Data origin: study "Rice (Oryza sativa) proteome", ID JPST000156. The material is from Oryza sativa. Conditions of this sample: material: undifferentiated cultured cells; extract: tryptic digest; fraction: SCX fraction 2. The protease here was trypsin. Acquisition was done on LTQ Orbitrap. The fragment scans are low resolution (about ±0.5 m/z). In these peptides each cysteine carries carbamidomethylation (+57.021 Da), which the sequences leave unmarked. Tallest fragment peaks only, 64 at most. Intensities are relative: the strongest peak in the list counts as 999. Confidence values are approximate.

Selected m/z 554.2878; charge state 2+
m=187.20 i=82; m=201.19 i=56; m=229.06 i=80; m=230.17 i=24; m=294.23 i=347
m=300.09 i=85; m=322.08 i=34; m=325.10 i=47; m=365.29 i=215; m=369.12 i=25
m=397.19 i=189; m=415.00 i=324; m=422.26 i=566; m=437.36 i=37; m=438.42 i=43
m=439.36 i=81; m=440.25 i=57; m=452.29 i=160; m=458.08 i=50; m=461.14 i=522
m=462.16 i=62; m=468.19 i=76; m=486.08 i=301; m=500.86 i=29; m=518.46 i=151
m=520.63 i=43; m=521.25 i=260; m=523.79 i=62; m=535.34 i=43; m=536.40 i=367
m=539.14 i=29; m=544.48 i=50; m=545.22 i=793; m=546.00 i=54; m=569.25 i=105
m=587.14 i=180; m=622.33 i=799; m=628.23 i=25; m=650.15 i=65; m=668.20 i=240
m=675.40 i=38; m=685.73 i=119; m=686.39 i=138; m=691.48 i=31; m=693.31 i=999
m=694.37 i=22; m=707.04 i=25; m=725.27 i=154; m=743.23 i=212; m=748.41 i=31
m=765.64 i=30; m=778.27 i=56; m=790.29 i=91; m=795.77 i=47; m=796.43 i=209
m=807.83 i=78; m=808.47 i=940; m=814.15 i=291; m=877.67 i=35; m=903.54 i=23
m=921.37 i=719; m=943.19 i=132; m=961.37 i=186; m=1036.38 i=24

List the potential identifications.
ADLDATVGAFK 0.99

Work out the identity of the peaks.
187.20 → b2
294.23 → y2
300.09 → b3
365.29 → y3
397.19 → b4-H2O
415.00 → b4
422.26 → y4
452.29 → y9-H2O++
461.14 → y9++
468.19 → b5-H2O
486.08 → b5
521.25 → y5
545.22 → precursor-H2O++
569.25 → b6-H2O
587.14 → b6
622.33 → y6
668.20 → b7-H2O
675.40 → y7-H2O
686.39 → b7
693.31 → y7
694.37 → y7 13C
725.27 → b8-H2O
743.23 → b8
790.29 → y8-H2O
796.43 → b9-H2O
808.47 → y8
814.15 → b9
903.54 → y9-H2O
921.37 → y9
943.19 → b10-H2O
961.37 → b10
1036.38 → y10